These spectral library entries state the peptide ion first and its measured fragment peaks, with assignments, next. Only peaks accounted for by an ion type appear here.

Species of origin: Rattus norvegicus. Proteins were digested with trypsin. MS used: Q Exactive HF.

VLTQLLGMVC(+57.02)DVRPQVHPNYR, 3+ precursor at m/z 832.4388
110.071 13 H immonium
136.076 3 Y immonium
175.119 9 y1
185.165 16 a2
212.103 5 PN internal
213.160 12 b2
214.155 3 QL-CO internal
230.113 16 TQ internal
242.150 3 QL internal
296.197 3 b3-H2O
314.207 3 b3
325.187 6 PQV internal
343.197 11 LTQ internal
424.256 4 b4-H2O
442.266 3 b4
456.282 3 LTQL internal
532.251 6 y4-NH3
549.278 9 y4
555.351 3 b5
686.337 5 y5
785.405 2 y6
1010.516 23 y8
1149.589 4 y9-NH3
1166.618 3 y9
1248.659 5 y10-NH3
1265.686 63 y10
1363.688 3 y11-NH3
1380.710 3 y11
1523.716 5 y12-NH3
1540.743 9 y12
1639.812 12 y13
1770.850 14 y14
1810.848 9 y15-NH3
1827.872 100 y15
2037.024 4 y17-NH3
2165.080 11 y18-NH3
2266.126 3 y19-NH3
Match confidence: near certain, 99%